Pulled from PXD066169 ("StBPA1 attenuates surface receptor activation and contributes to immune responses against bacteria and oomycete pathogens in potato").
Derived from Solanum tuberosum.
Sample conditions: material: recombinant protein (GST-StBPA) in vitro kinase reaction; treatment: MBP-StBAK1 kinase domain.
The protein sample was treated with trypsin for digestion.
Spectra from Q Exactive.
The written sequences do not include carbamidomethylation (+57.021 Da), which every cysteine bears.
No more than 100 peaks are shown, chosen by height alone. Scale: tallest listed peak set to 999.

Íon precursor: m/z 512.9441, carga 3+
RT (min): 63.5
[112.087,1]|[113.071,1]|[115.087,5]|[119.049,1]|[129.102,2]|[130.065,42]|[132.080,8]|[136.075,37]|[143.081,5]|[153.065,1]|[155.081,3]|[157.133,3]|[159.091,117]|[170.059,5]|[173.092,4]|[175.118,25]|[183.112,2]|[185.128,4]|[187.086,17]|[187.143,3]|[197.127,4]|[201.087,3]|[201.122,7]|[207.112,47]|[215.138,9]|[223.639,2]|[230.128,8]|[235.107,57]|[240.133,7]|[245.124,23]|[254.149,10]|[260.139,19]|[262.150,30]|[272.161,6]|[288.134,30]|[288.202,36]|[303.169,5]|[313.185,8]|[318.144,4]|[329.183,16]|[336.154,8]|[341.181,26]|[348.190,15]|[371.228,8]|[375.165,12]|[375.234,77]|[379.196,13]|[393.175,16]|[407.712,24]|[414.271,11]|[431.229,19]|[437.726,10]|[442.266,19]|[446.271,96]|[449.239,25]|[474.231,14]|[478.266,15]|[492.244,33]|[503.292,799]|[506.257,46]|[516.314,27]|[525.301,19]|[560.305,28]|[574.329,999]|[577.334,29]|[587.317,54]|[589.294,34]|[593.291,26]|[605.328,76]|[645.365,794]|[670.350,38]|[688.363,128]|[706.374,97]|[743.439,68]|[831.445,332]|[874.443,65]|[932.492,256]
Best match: YALTGVTWAAGALSR
How sure: very strong
Mods: none | Elemental formula: C70H109N19O20 | Precursor error: +0.5 ppm | Explained intensity: 89% | Cleavages seen: 13 of 14 | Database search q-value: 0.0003 | Observed mass: 1535.810 Da | Order not shown by the fragments: Y1-A2
Labelled peaks:
* 175.118 = y1
* 262.150 = y2
* 375.234 = y3
* 446.271 = y4
* 223.639 = y4++
* 503.292 = y5
* 574.329 = y6
* 645.365 = y7
* 831.445 = y8
* 932.492 = y9
* 235.107 = b2
* 348.190 = b3
* 449.239 = b4
* 506.257 = b5
* 605.328 = b6
* 706.374 = b7
* 245.124 = y2-NH3
* 407.712 = y8-NH3++
* 431.229 = b4-H2O
* 587.317 = b6-H2O
* 688.363 = b7-H2O
* 874.443 = b8-H2O
* 207.112 = a2
* 478.266 = a5
* 577.334 = a6
* 115.087 = int. AA-CO
* 143.081 = int. AA
* 157.133 = int. AL-CO
* 183.112 = int. VT-H2O
* 185.128 = int. AL
* 187.143 = int. LT-CO
* 197.127 = int. LT-H2O
* 201.122 = int. VT
* 215.138 = int. LT
* 254.149 = int. LTG-H2O
* 260.139 = int. TW-CO
* 272.161 = int. LTG
* 288.134 = int. TW
* 313.185 = int. AGAL
* 329.183 = int. GALS
* 371.228 = int. LTGV
* 112.087 = imm(R-NH3)
* 136.075 = imm(Y)
* 159.091 = imm(W)